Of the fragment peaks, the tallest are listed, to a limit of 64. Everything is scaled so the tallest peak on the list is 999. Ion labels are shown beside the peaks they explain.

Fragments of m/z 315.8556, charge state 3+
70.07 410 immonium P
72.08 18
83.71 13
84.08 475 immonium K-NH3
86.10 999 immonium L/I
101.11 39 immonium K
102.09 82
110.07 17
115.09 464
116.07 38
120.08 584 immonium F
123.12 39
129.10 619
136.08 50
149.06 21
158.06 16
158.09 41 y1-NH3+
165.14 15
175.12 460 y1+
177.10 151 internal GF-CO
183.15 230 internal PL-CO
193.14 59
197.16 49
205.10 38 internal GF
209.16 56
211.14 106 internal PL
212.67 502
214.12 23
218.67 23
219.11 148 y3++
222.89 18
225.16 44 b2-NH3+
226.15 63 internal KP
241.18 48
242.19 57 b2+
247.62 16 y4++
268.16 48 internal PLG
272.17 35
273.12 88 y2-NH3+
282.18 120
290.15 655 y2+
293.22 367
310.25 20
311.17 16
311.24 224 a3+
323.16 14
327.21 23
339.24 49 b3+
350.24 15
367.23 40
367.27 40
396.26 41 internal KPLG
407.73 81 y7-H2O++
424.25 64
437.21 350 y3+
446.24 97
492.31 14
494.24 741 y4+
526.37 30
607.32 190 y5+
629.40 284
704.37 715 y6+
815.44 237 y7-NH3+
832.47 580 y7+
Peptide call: LKPLGFDR (prob. 99%)
Precursor error: +0.7 ppm
Explained intensity: 70%
Bonds covered: 7 of 7
Residues the ladder does not order: none

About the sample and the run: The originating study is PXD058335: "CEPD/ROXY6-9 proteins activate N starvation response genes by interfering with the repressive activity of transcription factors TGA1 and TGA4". Derived from Arabidopsis thaliana. The sample: strain: Col-0; material: root; treatment: biotin 150 µM, 1 h; extract: streptavidin pull-down of biotinylated proteins. Digested with trypsin. Spectra were acquired on Q Exactive HF. The software merged each recognised isotope cluster into one peak at charge 1.